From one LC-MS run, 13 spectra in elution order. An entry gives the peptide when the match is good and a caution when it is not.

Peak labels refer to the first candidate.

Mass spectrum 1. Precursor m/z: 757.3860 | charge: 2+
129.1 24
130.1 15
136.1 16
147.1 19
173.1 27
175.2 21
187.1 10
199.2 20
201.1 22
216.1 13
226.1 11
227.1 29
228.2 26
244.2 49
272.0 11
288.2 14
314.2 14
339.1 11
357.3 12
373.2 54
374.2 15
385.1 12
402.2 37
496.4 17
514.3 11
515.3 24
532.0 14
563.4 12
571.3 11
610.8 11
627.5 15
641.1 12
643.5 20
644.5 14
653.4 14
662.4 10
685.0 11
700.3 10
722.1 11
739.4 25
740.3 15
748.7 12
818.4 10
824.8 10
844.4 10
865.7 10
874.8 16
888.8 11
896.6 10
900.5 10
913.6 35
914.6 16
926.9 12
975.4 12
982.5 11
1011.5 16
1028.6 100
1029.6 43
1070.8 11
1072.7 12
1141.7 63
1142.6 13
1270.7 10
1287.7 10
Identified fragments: 175.2 y1, 288.2 y2, 402.2 y3, 515.3 y4, 643.5 y5, 913.6 y7, 1028.6 y8, 1141.7 y9, 571.3 y9^2, 1270.7 y10, 173.1 b2, 244.2 b3, 373.2 b4, 1011.5 y8-NH3, 226.1 b3-H2O, 739.4 b7-H2O, 982.5 b9-NH3, 216.1 a3, 748.7 prec-H2O^2, 374.2 b4 iso1, 914.6 y7 iso1, 1029.6 y8 iso1, 1142.6 y9 iso1
Putative peptide: DGAEIDK[Formyl]NQINIR (0.90)
Modifications: formylation on K7
Elemental formula: C62H104N20O24
Backbone bonds with an ion: 10 of 12
Source protein: Myosin-binding protein C, slow-type (MYBPC1, Q00872)
Neutral mass: 1512.757 Da
Order taken from the database: D1-G2, K7-N8

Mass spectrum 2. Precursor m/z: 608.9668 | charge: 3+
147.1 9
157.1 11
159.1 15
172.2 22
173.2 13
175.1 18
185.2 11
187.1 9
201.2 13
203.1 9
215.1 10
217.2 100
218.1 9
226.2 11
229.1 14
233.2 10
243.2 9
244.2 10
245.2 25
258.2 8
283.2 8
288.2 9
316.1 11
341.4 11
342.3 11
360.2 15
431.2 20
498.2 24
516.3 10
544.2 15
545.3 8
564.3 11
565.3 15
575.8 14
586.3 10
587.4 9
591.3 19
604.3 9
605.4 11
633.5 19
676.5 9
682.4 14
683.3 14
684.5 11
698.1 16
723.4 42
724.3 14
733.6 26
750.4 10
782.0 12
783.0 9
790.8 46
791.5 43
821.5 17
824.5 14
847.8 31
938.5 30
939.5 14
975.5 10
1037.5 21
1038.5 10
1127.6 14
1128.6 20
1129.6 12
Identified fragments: no assignments
Putative peptide: no peptide assigned
Neutral mass: 1823.879 Da

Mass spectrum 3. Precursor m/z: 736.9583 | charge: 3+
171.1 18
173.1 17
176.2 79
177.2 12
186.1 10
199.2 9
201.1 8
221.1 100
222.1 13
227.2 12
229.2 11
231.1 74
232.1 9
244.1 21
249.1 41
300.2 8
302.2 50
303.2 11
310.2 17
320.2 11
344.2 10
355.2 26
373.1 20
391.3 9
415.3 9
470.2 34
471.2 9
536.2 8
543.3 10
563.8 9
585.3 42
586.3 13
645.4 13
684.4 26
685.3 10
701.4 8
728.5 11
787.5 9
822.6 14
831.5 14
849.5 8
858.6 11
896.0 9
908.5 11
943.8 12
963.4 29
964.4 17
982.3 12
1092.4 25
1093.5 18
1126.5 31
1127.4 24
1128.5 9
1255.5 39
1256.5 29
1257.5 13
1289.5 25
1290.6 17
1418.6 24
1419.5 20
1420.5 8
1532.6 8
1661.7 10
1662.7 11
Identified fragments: 310.2 y2, 470.2 y3, 585.3 y4, 684.4 y5, 1092.4 y6, 1255.5 y7, 1418.6 y8, 1661.7 y10, 831.5 y10^2, 896.0 y11^2, 249.1 b2, 320.2 b3, 231.1 b2-H2O, 302.2 b3-H2O, 221.1 a2, 391.3 a4, 471.2 y3 iso1, 586.3 y4 iso1, 685.3 y5 iso1, 1093.5 y6 iso1, 1256.5 y7 iso1, 1419.5 y8 iso1, 1662.7 y10 iso1
Putative peptide: FTAVEDQYYC[Glutathione]VDC[Carbamidomethyl]YK (0.90)
Modifications: glutathionylation on C10 and carbamidomethylation on C13
Elemental formula: C95H133N21O34S3
Backbone bonds with an ion: 11 of 14
Source protein: Four and a half LIM domains protein 1 (FHL1, Q13642)
Neutral mass: 2207.853 Da
Order taken from the database: F1-T2, D6-Q7, Y14-K15

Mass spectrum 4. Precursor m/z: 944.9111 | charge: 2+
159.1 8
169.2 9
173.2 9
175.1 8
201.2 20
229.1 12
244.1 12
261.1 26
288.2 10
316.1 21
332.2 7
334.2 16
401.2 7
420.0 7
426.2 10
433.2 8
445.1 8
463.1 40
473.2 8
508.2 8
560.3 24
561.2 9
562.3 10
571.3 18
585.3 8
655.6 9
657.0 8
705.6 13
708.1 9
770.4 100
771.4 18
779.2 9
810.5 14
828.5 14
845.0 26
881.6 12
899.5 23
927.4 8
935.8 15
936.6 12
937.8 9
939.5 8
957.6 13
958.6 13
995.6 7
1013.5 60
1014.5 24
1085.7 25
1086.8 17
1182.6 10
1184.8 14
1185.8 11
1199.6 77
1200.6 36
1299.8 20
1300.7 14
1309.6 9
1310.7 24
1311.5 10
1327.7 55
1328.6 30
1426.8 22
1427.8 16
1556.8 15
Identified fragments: 244.1 y2, 473.2 y5, 560.3 y6, 770.4 y8, 899.5 y9, 1013.5 y10, 1199.6 y11, 1327.7 y12, 1426.8 y13, 334.2 b3, 463.1 b4, 562.3 b5, 995.6 y10-H2O, 1182.6 y11-NH3, 1310.7 y12-NH3, 316.1 b3-H2O, 445.1 b4-H2O, 175.1 y1 or a2, 935.8 prec-H2O^2, 159.1 immonium W, 561.2 y6 iso1, 771.4 y8 iso1, 1014.5 y10 iso1, 1200.6 y11 iso1, 1311.5 y12-NH3 iso1, 1328.6 y12 iso1, 1427.8 y13 iso1
Putative peptide: DSMEVQWNEPISDGGS[Dehydrated]R (0.55) or DSMEVQWNEPISD[Dehydrated]GGSR (0.35) or other (0.10)
These differ only in where the modification sits.
Source protein: Titin (TTN, Q8WZ42)
Neutral mass: 1887.808 Da

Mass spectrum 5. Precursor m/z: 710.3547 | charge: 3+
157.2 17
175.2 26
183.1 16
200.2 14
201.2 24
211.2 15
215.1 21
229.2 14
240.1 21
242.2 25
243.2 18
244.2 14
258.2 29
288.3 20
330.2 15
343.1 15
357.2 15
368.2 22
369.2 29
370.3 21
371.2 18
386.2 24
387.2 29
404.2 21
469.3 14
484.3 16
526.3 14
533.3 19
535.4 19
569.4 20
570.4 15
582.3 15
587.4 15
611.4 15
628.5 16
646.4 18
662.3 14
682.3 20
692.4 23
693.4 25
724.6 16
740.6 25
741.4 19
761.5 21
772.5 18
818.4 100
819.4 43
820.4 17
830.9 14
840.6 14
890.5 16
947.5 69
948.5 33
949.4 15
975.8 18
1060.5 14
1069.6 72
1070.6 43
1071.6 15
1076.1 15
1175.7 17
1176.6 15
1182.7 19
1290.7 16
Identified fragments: 404.2 y3, 533.3 y4, 646.4 y5, 761.5 y6, 818.4 y7, 947.5 y8, 1060.5 y9, 1175.7 y10, 1290.7 y11, 242.2 b2, 484.3 b4, 740.6 b6, 1069.6 b9, 535.4 b9^2, 1182.7 b10, 258.2 y2-H2O, 386.2 y3-H2O, 387.2 y3-NH3, 526.3 b9-H2O^2, 819.4 y7 iso1, 948.5 y8 iso1, 1070.6 b9 iso1, 1176.6 y10 iso1
Putative peptide: IKLEQQVDDLEGS[Formyl]LEQEK (0.90)
Modifications: formylation on S13
Elemental formula: C90H149N23O36
Backbone bonds with an ion: 12 of 17
Neutral mass: 2128.042 Da
Order taken from the database: I1-K2, L3-E4, Q16-K18

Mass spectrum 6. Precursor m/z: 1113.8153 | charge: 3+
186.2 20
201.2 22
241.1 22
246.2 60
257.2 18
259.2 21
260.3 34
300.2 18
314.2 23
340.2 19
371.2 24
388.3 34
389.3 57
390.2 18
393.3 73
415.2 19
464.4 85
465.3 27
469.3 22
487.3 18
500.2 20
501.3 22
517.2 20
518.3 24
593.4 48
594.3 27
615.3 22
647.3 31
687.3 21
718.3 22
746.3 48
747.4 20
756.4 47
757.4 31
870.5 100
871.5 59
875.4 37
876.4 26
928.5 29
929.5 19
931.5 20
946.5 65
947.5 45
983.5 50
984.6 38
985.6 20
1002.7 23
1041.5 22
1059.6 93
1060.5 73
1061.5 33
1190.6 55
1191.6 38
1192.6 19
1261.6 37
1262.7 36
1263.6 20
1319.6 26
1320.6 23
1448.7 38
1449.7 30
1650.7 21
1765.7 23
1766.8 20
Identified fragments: 246.2 y2, 393.3 y3, 464.4 y4, 593.4 y5, 756.4 y6, 870.5 y7, 983.5 y8, 1448.7 y10, 260.3 b2, 389.3 b3, 518.3 b4, 647.3 b5, 746.3 b6, 875.4 b7, 1059.6 b9, 1190.6 b10, 1261.6 b11, 1002.7 y15-H2O^2, 371.2 b3-H2O, 500.2 b4-H2O, 501.3 b4-NH3, 928.5 b8-H2O, 1041.5 b9-H2O, 718.3 a6, 946.5 b8 or b17^2, 390.2 b3 iso1, 465.3 y4 iso1, 747.4 b6 iso1, 871.5 y7 iso1, 876.4 b7 iso1, 929.5 b8-H2O iso1, 984.6 y8 iso1, 1060.5 b9 iso1, 1191.6 b10 iso1, 1262.7 b11 iso1, 1449.7 y10 iso1
Putative peptide: MKEEEVEALMAGQEDSNGC[Glutathione]INYEAFVK (0.85) or other (0.15)
Modifications: glutathionylation on C19
Elemental formula: C138H215N35O53S4
Backbone bonds with an ion: 17 of 26
Source protein: Myosin light chain 1/3, skeletal muscle isoform (MYL1, P05976)
Neutral mass: 3338.424 Da
Order taken from the database: M1-K2, A8-L9, G12-N17, G18-C19, V26-K27

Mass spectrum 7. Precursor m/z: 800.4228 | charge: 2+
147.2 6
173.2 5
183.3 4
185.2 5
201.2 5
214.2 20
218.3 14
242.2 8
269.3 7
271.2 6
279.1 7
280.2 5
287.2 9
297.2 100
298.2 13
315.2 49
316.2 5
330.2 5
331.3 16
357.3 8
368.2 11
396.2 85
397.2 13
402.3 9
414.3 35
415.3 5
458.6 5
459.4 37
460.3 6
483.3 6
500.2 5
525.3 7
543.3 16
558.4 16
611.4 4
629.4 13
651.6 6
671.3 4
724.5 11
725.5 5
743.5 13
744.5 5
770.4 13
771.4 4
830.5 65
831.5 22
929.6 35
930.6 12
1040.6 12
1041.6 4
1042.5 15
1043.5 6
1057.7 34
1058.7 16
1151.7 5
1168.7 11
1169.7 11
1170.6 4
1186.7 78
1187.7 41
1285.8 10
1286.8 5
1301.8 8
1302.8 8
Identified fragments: 147.2 y1, 218.3 y2, 331.3 y3, 402.3 y4, 459.4 y5, 558.4 y6, 629.4 y7, 743.5 y8, 830.5 y9, 929.6 y10, 1057.7 y11, 1186.7 y12, 1285.8 y13, 214.2 b2, 315.2 b3, 414.3 b4, 543.3 b5, 671.3 b6, 770.4 b7, 1042.5 b10, 201.2 y2-NH3, 611.4 y7-H2O, 1040.6 y11-NH3, 1168.7 y12-H2O, 1169.7 y12-NH3, 297.2 b3-H2O, 396.2 b4-H2O, 525.3 b5-H2O, 287.2 a3, 415.3 b4 iso1, 460.3 y5 iso1, 744.5 y8 iso1, 771.4 b7 iso1, 831.5 y9 iso1, 930.6 y10 iso1, 1041.6 y11-NH3 iso1, 1043.5 b10 iso1, 1058.7 y11 iso1, 1187.7 y12 iso1, 1286.8 y13 iso1
Putative peptide: [Formyl]-GQTVEQVSNAVGALAK (0.90)
Modifications: formylation on the N-terminus
Elemental formula: C67H114N20O25
Backbone bonds with an ion: 14 of 15
Source protein: Myosin-2 (MYH2, Q9UKX2)
Neutral mass: 1598.831 Da
Order taken from the database: G1-Q2

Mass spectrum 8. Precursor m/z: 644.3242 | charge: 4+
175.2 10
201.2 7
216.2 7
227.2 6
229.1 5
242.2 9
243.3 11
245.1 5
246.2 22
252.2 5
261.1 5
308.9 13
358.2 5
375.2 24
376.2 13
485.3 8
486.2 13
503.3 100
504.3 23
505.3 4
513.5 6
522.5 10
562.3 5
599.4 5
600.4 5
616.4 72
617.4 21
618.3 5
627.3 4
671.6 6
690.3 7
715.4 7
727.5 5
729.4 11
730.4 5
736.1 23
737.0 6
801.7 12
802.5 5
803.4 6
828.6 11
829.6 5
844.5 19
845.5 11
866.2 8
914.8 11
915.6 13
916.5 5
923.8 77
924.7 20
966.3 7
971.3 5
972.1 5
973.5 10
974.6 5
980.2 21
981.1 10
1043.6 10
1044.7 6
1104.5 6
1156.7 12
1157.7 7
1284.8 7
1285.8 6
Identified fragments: no assignments
Putative peptide: no peptide assigned
Neutral mass: 2573.268 Da

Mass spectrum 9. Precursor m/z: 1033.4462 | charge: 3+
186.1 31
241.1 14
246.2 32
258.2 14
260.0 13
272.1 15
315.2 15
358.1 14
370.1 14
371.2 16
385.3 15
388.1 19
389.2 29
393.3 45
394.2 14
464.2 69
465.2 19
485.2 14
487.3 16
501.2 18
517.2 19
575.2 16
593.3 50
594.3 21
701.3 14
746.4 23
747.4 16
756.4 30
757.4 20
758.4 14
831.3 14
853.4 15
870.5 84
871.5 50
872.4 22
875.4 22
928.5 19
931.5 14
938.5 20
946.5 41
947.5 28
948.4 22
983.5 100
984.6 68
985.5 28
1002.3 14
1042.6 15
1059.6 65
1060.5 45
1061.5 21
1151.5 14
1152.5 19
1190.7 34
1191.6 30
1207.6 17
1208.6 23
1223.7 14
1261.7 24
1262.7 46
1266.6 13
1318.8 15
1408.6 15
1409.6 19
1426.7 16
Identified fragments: 246.2 y2, 393.3 y3, 464.2 y4, 593.3 y5, 756.4 y6, 870.5 y7, 983.5 y8, 389.2 b3, 746.4 b6, 875.4 b7, 946.5 b8, 1059.6 b9, 853.4 y7-NH3, 371.2 b3-H2O, 501.2 b4-NH3, 928.5 b8-H2O, 1042.6 b9-NH3, 394.2 y3 iso1, 465.2 y4 iso1, 594.3 y5 iso1, 871.5 y7 iso1, 947.5 b8 iso1, 984.6 y8 iso1, 1060.5 b9 iso1
Putative peptide: MKEEEVEALM[Oxidation]AGQEDSNGC[Trioxidation]INYEAFVK (0.85) or other (0.15)
Modifications: oxidation on M10 and trioxidation on C19
Elemental formula: C128H200N32O51S3
Backbone bonds with an ion: 12 of 26
Source protein: Myosin light chain 1/3, skeletal muscle isoform (MYL1, P05976)
Neutral mass: 3097.317 Da
Order taken from the database: M1-E3, E4-V6, M10-C19, V26-K27

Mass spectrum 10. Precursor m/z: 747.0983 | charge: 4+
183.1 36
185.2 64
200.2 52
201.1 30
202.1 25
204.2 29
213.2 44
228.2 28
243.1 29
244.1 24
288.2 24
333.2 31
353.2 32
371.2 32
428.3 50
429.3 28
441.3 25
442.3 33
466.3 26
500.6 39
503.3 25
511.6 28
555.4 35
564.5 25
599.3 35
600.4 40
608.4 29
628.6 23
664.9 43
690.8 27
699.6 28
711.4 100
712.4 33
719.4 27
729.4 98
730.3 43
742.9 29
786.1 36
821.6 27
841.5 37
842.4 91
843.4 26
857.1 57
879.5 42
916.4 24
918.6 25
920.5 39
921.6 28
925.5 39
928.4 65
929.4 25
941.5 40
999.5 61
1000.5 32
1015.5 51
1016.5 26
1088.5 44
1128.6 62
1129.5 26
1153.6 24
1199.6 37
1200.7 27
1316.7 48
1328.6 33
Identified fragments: 204.2 y2, 333.2 y3, 599.3 y5, 841.5 y7, 928.4 y8, 999.5 y9, 1128.6 y10, 1199.6 y11, 600.4 y11^2, 1328.6 y12, 664.9 y12^2, 729.4 y13^2, 786.1 y14^2, 821.6 y15^2, 857.1 y16^2, 228.2 b2, 842.4 b22^3, 1015.5 b8-NH3, 200.2 a2, 1000.5 y9 iso1, 1016.5 b8-NH3 iso1, 1200.7 y11 iso1
Putative peptide: QVEQ[Deamidated]EKC[Carbamidomethyl]ELQAALEEAEASLEHEEGK (0.25) or QVEQEKC[Carbamidomethyl]ELQ[Deamidated]AALEEAEASLEHEEGK (0.25) or QVEQEKC[Carbamidomethyl]EIQ[Deamidated]AALEEAEASLEHEEGK (0.25) or QVEQEKC[Carbamidomethyl]ELQAALEEAEASLEHEEGK with an M+1 precursor (0.15)
Neutral mass: 2984.364 Da

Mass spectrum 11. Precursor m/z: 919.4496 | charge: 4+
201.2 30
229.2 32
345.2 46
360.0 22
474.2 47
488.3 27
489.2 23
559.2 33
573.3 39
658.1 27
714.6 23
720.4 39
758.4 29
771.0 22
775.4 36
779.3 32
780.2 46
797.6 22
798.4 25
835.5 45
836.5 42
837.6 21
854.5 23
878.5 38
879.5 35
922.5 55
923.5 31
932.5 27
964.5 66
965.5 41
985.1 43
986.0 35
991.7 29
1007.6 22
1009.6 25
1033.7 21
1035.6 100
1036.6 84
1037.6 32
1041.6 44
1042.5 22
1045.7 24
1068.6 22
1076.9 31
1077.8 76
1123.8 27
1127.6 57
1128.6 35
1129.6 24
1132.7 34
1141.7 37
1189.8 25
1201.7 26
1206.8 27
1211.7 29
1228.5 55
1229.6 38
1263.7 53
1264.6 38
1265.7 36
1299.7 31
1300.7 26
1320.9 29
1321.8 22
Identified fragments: 345.2 y3, 474.2 y4, 573.3 y5, 720.4 y6, 835.5 y7, 964.5 y8, 1127.6 y9, 1228.5 y10, 1299.7 y11, 714.6 y12^2, 985.1 y17^2, 1041.6 y18^2, 1076.9 y19^2, 1206.8 y21^2, 1320.9 y23^2, 775.4 b6, 922.5 b7, 1035.6 b8, 1132.7 b9, 1263.7 b10, 797.6 b13^2, 1211.7 y10-NH3, 932.5 y16-H2O^2, 758.4 b6-NH3, 1007.6 a8, 923.5 b7 iso1, 965.5 y8 iso1, 1128.6 y9 iso1, 1229.6 y10 iso1, 1264.6 b10 iso1, 1300.7 y11 iso1
Putative peptide: KIEFEQFLPMMQAISN[Ammonia-loss]NKDQATYEDFVEGLR (0.15) or KIEFEQFLPMMQAISNN[Ammonia-loss]KDQATYEDFVEGLR (0.15) or KIEFEQFLPMMQAISNNKDQ[Ammonia-loss]ATYEDFVEGLR (0.10) or other (0.60)
These differ only in where the modification sits.
Neutral mass: 3673.769 Da

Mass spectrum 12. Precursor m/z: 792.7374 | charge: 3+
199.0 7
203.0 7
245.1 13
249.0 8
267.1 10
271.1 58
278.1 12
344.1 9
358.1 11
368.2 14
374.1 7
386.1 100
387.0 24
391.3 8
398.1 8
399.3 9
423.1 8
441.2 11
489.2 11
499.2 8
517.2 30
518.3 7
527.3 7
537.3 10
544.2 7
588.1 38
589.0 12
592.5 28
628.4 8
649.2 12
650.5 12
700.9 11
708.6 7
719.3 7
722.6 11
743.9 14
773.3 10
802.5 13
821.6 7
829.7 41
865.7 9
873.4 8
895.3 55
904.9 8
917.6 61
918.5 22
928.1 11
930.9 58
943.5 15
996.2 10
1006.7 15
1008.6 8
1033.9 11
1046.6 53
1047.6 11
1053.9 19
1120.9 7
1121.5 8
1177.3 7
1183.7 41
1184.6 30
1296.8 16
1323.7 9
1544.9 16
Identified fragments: 537.3 y4, 650.5 y5, 917.6 y8, 1046.6 y9, 1183.7 y10, 592.5 y10^2, 1296.8 y11, 649.2 y11^2, 722.6 y12^2, 1544.9 y13, 773.3 y13^2, 829.7 y14^2, 895.3 y15^2, 930.9 y16^2, 996.2 y17^2, 1053.9 y18^2, 271.1 b2, 386.1 b3, 517.2 b4, 719.3 b6, 802.5 y7-H2O, 368.2 b3-H2O, 499.2 b4-H2O, 358.1 a3, 489.2 a4, 588.1 b5 or b10-H2O^2, 387.0 b3 iso1, 518.3 b4 iso1, 918.5 y8 iso1, 1047.6 y9 iso1, 1184.6 y10 iso1
Putative peptide: [Formyl]-IEDMAMLTFLHEPAVLYNLK (0.85) or other (0.15)
Modifications: formylation on the N-terminus
Elemental formula: C109H170N24O31S2
Backbone bonds with an ion: 13 of 19
Source protein: Myosin-7 (MYH7, P12883)
Neutral mass: 2375.190 Da
Order taken from the database: I1-E2, P13-V15, Y17-K20

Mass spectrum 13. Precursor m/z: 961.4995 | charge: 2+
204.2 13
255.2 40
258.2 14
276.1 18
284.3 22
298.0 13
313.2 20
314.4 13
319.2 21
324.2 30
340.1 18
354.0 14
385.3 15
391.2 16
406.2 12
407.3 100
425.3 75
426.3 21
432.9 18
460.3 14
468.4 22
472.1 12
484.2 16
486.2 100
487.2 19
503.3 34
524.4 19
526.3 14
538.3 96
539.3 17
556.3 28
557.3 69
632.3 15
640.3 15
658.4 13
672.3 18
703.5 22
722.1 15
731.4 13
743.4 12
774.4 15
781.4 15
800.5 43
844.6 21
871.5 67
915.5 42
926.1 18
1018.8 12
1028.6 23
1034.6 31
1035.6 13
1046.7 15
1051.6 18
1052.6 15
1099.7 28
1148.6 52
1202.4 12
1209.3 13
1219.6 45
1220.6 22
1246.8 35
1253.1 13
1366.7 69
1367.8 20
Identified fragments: 276.1 y2, 486.2 y4, 557.3 y5, 672.3 y6, 743.4 y7, 800.5 y8, 871.5 y9, 1034.6 y10, 1148.6 y11, 1219.6 y12, 1366.7 y13, 255.2 b2, 556.3 b5, 703.5 b6, 774.4 b7, 1051.6 b9, 258.2 y2-H2O, 468.4 y4-H2O, 324.2 b3-H2O, 425.3 b4-H2O, 538.3 b5-H2O, 426.3 b4-H2O iso1, 487.2 y4 iso1, 539.3 b5-H2O iso1, 1035.6 y10 iso1, 1220.6 y12 iso1, 1367.8 y13 iso1
Putative peptide: [Formyl]-LLSTLFANYAGADAPIEK (0.90)
Modifications: formylation on the N-terminus
Elemental formula: C88H136N20O28
Backbone bonds with an ion: 12 of 17
Source protein: Myosin-7 (MYH7, P12883)
Neutral mass: 1920.984 Da
Order taken from the database: L1-L2, S3-L5, P15-I16, E17-K18

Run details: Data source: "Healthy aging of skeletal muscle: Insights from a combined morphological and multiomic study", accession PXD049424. The sample analysed here came from Homo sapiens. Sample conditions: material: skeletal muscle biopsy; clinical group: healthy (no neuromuscular disorder); extract: whole tissue protein lysate, tryptic digest. Proteolysis: trypsin. Fragmentation: HCD; instrument: Orbitrap Fusion Lumos. Fragment masses are of low resolution, good to about 0.5 m/z.